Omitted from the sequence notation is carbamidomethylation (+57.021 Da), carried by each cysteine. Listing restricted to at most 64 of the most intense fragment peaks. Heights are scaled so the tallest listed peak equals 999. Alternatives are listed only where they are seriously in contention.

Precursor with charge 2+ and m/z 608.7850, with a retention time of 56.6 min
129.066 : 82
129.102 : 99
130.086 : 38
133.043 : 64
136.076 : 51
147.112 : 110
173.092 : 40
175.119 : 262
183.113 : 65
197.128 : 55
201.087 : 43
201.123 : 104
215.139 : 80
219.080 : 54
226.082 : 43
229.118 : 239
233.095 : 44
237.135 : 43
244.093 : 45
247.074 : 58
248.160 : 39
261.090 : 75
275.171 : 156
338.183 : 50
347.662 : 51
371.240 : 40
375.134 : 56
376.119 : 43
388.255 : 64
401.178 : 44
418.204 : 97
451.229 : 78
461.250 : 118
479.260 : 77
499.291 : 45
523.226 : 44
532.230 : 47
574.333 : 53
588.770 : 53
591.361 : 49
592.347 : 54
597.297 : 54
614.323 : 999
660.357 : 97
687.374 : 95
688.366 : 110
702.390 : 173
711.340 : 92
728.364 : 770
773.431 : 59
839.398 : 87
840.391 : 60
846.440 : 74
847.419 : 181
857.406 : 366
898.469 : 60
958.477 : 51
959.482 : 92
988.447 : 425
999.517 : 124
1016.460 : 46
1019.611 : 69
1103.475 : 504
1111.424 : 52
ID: IDMENPVQDR 99%
Chemical formula: C49H81N15O19S
Calculated mass: 1215.5554 Da
Error: +0.0 ppm
Cleavages seen: 7 of 9
Precursor neutral mass: 1215.555 Da
Fragment ions: 175.119: y1, 418.204: y3, 614.323: y5, 728.364: y6, 857.406: y7, 988.447: y8, 1103.475: y9, 229.118: b2, 401.178: y3-NH3, 597.297: y5-NH3, 711.340: y6-NH3, 839.398: y7-H2O, 840.391: y7-NH3, 201.123: a2, 197.128: internal-PV, 219.080: internal-DM-CO, 226.082: internal-EN-H2O, 233.095: internal-ME-CO, 244.093: internal-EN, 247.074: internal-DM, 261.090: internal-ME, 375.134: internal-MEN
Probably co-isolated: EIVHLQAGQCGNQIGAK [z=3] - 147.112: y1, 275.171: y3, 388.255: y4, 479.260: b4, 592.347: b5, 687.374: y7

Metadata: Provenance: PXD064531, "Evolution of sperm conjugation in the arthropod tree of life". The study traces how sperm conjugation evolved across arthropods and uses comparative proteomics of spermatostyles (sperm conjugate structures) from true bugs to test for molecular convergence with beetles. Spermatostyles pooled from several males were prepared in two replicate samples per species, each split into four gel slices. Experimental condition: organism: Cuerna striata; material: spermatostyles (pooled from several males); extract: SDS-PAGE gel slice, in-gel tryptic digest; fraction: gel slice 3. Enzyme used for proteolysis: trypsin. The spectra were recorded on Orbitrap Fusion Lumos.